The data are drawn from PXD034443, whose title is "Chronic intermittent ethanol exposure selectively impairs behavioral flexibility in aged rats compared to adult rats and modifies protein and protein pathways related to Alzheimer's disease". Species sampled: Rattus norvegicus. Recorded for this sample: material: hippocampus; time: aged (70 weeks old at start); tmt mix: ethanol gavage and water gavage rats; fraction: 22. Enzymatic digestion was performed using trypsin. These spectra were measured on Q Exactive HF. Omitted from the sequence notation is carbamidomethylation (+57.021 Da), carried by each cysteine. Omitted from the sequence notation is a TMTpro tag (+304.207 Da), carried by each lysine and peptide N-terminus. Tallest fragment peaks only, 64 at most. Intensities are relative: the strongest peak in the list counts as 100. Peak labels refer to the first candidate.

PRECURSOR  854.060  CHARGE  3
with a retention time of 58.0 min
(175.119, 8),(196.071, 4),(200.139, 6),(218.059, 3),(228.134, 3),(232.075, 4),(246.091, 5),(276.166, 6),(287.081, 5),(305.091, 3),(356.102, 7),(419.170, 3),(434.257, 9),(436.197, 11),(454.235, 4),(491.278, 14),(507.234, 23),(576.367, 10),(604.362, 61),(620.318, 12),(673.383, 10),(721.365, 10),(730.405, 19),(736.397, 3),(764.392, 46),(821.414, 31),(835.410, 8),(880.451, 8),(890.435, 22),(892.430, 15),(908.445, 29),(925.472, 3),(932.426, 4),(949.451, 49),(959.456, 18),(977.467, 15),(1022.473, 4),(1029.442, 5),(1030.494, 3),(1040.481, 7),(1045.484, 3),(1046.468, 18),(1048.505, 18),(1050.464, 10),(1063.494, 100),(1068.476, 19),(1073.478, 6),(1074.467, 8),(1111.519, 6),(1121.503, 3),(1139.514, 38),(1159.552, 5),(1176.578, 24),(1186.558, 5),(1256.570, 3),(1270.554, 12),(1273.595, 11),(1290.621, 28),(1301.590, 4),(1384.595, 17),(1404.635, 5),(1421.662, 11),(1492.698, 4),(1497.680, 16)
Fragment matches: 175.119 [y1]; 276.166 [y2]; 436.197 [y3]; 507.234 [y4]; 620.318 [y5]; 721.365 [y6]; 835.410 [y7]; 892.430 [y8]; 949.451 [y9]; 1063.494 [y10]; 1176.578 [y11]; 1290.621 [y12]; 1421.662 [y13]; 1492.698 [y14]; 434.257 [b1]; 491.278 [b2]; 604.362 [b3]; 764.392 [b4]; 821.414 [b5]; 908.445 [b6]; 1068.476 [b7]; 1139.514 [b8]; 1270.554 [b9]; 1384.595 [b10]; 1497.680 [b11]; 419.170 [y3-NH3]; 932.426 [y9-NH3]; 1045.484 [y10-H2O]; 1046.468 [y10-NH3]; 1159.552 [y11-NH3]; 1273.595 [y12-NH3]; 1404.635 [y13-NH3]; 890.435 [b6-H2O]; 1050.464 [b7-H2O]; 1121.503 [b8-H2O]; 576.367 [a3]; 736.397 [a4]; 880.451 [a6]; 1040.481 [a7]; 1111.519 [a8]; 200.139 [int(NI-CO)]; 218.059 [int(CG)]; 228.134 [int(NI)]; 232.075 [int(CA)]; 246.091 [int(MN)]; 287.081 [int(CGS-H2O)]; 305.091 [int(CGS)]
Candidate sequences:
* EGICGSCAMNINGGNTLACTR [99%]
Share of listed intensity explained: 85%; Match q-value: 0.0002; Measured neutral mass: 2559.158 Da; Order not fixed by the main ion series: none